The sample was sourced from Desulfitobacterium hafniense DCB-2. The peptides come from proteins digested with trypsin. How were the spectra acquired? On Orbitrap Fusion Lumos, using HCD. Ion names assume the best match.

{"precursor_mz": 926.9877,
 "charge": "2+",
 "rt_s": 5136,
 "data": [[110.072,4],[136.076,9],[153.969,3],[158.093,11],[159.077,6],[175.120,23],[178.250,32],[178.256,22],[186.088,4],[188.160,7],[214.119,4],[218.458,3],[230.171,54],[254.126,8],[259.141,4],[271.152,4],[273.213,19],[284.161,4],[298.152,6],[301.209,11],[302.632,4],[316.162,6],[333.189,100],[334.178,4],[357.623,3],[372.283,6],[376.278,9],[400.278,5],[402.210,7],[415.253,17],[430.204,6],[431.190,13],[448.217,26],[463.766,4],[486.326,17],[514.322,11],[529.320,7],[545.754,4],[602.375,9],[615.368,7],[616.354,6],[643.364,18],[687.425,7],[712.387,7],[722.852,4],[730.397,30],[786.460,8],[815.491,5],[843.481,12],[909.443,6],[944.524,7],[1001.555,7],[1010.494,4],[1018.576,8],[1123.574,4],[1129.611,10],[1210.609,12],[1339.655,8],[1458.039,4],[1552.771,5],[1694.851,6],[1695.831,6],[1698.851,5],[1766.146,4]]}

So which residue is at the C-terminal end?
It is arginine (R).

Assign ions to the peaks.
175.120 [y1] | 333.189 [y3] | 448.217 [y4] | 909.443 [y8] | 1010.494 [y9] | 1123.574 [y10] | 1210.609 [y11] | 1339.655 [y12] | 1552.771 [y14] | 301.209 [b1] | 415.253 [b2] | 514.322 [b3] | 643.364 [b4] | 730.397 [b5] | 843.481 [b6] | 944.524 [b7] | 1001.555 [b8] | 1129.611 [b9] | 158.093 [y1-NH3] | 259.141 [y2-NH3] | 316.162 [y3-NH3] | 430.204 [y4-H2O] | 431.190 [y4-NH3] | 712.387 [b5-H2O] | 273.213 [a1] | 486.326 [a3] | 615.368 [a4] | 815.491 [a6] | 159.077 [internal TG] | 186.088 [internal GQ] | 214.119 [internal NV] | 136.076 [immonium Y] | 230.171 [whole tag]

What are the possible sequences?
  [+229.1629]-ANVESITGQYLN[+0.9840]GTR (prob. 0.99)